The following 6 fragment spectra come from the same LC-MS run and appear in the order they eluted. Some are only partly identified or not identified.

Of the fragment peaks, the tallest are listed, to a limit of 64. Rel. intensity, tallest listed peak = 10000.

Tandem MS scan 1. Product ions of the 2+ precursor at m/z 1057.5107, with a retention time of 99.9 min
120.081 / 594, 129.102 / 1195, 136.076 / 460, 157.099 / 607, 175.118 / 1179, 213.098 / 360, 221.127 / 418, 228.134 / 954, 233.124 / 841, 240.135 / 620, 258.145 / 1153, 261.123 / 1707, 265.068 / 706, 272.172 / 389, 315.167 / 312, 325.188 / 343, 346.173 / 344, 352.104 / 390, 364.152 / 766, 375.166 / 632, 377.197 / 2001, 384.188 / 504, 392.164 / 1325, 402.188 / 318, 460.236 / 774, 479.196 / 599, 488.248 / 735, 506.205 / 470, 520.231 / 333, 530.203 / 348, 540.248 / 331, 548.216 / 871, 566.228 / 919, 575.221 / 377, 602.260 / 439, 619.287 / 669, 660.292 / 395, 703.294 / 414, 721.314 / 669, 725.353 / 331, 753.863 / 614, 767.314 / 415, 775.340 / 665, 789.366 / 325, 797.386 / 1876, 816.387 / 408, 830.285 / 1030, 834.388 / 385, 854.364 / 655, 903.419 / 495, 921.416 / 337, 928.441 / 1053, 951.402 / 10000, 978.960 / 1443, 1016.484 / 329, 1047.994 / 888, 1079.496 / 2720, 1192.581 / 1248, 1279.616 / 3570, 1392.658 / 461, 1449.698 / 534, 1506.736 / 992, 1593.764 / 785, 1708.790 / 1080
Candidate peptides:
  GVTFDSGGISLKPSSGMDAMR with an M+1 precursor, 99%
Theoretical neutral mass: 2111.9980 Da
Interpreted peaks: 120.081 immonium F, 129.102 a2, 157.099 b2, 175.118 y1, 228.134 int GGI, 240.135 b3-18, 258.145 b3, 315.167 int SGGI, 364.152 int TFD, 377.197 y3, 520.231 b5, 540.248 y10^2+, 703.294 b8-18, 721.314 b8, 725.353 y14^2+, 753.863 y15^2+, 767.314 y7, 797.386 y16^2+, 816.387 b9-18, 834.388 b9, 854.364 y8, 903.419 b10-18, 921.416 b10, 928.441 y18^2+, 951.402 y9, 978.960 y19^2+, 1016.484 b11-18, 1047.994 precursor-18^2+, 1079.496 y10, 1192.581 y11, 1279.616 y12, 1449.698 y14, 1506.736 y15, 1593.764 y16, 1708.790 y17

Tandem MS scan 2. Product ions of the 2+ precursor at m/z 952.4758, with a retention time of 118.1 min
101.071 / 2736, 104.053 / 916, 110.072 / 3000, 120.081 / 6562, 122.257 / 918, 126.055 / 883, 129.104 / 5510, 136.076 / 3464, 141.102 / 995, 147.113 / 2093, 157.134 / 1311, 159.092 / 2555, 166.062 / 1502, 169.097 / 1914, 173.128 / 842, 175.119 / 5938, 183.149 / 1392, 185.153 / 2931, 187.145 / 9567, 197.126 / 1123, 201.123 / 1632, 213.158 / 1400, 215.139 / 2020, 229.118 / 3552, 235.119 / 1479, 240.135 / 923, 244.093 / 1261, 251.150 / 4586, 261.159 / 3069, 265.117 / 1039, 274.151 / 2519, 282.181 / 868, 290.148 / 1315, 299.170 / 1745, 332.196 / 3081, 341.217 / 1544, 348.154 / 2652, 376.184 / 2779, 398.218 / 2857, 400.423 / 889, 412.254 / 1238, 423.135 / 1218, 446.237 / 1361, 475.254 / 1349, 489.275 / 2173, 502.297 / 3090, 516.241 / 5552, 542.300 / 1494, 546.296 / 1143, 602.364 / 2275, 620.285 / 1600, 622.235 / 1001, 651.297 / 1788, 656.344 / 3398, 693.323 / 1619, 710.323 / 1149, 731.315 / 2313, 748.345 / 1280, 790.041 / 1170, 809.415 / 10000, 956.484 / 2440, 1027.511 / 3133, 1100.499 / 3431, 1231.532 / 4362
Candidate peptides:
  DLFVANSQAFPPVPEDR with an M+2 precursor, 98%
Theoretical neutral mass: 1900.9319 Da
Interpreted peaks: 101.071 immonium Q, 120.081 immonium F, 175.119 y1, 201.123 a2, 229.118 b2, 290.148 y2, 376.184 b3, 475.254 b4, 516.241 y4, 546.296 b5, 809.415 y7, 956.484 y8, 1027.511 y9

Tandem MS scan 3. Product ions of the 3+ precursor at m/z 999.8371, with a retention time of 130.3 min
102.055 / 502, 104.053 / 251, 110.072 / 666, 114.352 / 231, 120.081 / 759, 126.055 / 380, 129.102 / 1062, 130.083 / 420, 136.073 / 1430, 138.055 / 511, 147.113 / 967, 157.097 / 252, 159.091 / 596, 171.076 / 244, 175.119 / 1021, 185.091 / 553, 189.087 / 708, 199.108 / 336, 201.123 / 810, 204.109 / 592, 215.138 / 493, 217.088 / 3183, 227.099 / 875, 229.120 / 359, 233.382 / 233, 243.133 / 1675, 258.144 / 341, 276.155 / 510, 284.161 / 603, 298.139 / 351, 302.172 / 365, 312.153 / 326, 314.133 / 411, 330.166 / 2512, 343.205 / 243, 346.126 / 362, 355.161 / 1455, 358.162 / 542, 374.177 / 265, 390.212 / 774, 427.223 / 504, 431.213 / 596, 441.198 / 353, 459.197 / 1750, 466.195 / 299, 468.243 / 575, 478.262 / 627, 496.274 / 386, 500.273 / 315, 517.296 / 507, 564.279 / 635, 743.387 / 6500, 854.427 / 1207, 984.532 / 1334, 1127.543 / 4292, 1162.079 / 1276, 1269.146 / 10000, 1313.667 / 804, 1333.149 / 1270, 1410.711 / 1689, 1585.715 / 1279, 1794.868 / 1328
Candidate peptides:
  TDLEPEAFRPNLSDPSELLQPEQIEK with an M+2 precursor, 90%
Theoretical neutral mass: 2994.4822 Da
Interpreted peaks: 102.055 immonium E, 120.081 immonium F, 129.102 y1-18, 147.113 y1, 157.097 int PS-28, 185.091 int PS, 189.087 a2, 201.123 int LS, 215.138 int LE-28, 229.120 int DL, 243.133 int LE, 258.144 y2-18, 276.155 y2, 298.139 int PEA, 302.172 a3, 312.153 b3-18, 314.133 int PSE, 330.166 b3, 355.161 int QPE, 358.162 int DLE, 427.223 y7-18^2+, 441.198 b4-18, 468.243 int LQPE, 500.273 y4-17, 517.296 y4, 743.387 y6, 854.427 y7-17, 984.532 y8, 1269.146 y22^2+

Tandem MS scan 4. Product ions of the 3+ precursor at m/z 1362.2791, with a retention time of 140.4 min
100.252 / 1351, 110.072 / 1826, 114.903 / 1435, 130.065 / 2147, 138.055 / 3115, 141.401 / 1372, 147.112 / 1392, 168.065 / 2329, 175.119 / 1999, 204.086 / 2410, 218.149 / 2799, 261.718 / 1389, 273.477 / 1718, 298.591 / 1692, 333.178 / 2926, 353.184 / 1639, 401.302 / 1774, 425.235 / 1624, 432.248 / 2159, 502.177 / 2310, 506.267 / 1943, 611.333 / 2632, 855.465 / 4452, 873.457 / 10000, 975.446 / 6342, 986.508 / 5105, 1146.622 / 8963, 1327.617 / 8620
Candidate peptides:
  TGQEYKPGNPPSAPPC[+45.9877]ASSATLPSSVC[+45.9877]C[+45.9877]NNLGPSSLVDAK with an M+2 precursor, 55%
Interpreted peaks: 147.112 y1, 218.149 y2, 333.178 y3, 432.248 y4, 502.177 int PPC[+45.9877]AS, 855.465 y9-18, 873.457 y9, 975.446 b9, 1327.617 b13

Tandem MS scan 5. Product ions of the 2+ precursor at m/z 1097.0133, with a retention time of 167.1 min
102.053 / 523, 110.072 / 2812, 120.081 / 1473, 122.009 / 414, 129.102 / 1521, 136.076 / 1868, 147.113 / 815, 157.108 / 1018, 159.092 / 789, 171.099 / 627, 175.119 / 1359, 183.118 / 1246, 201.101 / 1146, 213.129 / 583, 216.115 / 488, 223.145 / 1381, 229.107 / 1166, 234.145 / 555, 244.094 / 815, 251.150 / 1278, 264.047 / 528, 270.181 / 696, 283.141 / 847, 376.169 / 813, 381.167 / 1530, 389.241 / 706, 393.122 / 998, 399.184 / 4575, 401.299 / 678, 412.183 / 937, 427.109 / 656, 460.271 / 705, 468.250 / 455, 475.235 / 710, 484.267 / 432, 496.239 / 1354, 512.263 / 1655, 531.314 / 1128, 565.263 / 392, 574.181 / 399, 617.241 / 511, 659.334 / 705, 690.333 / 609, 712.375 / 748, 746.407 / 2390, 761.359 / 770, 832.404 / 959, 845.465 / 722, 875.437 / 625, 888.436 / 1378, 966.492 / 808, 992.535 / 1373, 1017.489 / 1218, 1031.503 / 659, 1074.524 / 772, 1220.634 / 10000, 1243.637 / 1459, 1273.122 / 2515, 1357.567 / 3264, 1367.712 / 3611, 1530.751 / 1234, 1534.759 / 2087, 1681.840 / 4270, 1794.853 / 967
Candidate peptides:
  LGVENC[+45.9877]YFPMFVSQAALEK with an M+1 precursor, 90%
  LGVEN[+0.9840]C[+45.9877]YFPMFVSQAALEK, 5%
Theoretical neutral mass: 2191.0152 Da
Interpreted peaks for the leading candidate: 102.053 immonium E, 120.081 immonium F, 129.102 y1-18, 136.076 immonium Y, 147.113 y1, 270.181 b3, 376.169 int FPM, 389.241 y3, 427.109 int NC[+45.9877]Y, 460.271 y4, 475.235 int PMFV, 496.239 b5-17, 531.314 y5, 574.181 int NC[+45.9877]YF, 690.333 int PMFVSQ, 746.407 y7, 845.465 y8, 992.535 y9, 1220.634 y11, 1367.712 y12, 1530.751 y13

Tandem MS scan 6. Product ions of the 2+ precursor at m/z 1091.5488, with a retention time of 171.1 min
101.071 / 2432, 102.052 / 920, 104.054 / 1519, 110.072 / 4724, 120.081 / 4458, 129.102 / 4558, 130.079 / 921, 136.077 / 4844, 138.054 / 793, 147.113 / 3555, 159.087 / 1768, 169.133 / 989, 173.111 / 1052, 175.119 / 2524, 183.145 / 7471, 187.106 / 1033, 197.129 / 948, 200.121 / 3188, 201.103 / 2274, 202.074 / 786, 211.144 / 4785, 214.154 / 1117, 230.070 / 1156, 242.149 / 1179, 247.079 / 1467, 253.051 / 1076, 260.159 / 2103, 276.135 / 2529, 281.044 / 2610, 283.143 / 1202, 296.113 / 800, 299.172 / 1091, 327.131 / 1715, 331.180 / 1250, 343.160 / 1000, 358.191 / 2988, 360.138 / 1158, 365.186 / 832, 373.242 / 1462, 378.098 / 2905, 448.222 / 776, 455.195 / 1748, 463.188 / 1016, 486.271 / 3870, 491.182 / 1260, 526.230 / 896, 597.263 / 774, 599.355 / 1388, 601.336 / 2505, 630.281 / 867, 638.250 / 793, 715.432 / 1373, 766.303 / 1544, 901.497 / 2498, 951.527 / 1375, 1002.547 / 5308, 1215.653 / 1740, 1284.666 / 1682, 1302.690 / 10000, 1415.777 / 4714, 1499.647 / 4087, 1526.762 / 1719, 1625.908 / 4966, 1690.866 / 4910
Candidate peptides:
  MC[+45.9877]PIFQISNVTGENLDLLK with an M+1 precursor, 99%
Theoretical neutral mass: 2180.0680 Da
Interpreted peaks: 101.071 immonium Q, 104.054 immonium M, 120.081 immonium F, 129.102 y1-18, 147.113 y1, 253.051 a2, 281.044 b2, 343.160 int NLD, 360.138 int C[+45.9877]PI, 378.098 b3, 463.188 a4, 486.271 int PIFQ, 491.182 b4, 599.355 int PIFQI, 638.250 b5, 715.432 y6, 766.303 b6, 901.497 y8, 1002.547 y9, 1215.653 y11, 1284.666 y12-18, 1302.690 y12, 1415.777 y13

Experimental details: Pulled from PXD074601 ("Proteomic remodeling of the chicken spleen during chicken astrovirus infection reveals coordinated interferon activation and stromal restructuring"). The sample material stems from Gallus gallus. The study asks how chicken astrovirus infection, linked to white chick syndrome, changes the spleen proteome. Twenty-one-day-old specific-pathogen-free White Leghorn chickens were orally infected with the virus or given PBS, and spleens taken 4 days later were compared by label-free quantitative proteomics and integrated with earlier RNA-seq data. Protein cleavage by trypsin. Spectra from Q Exactive.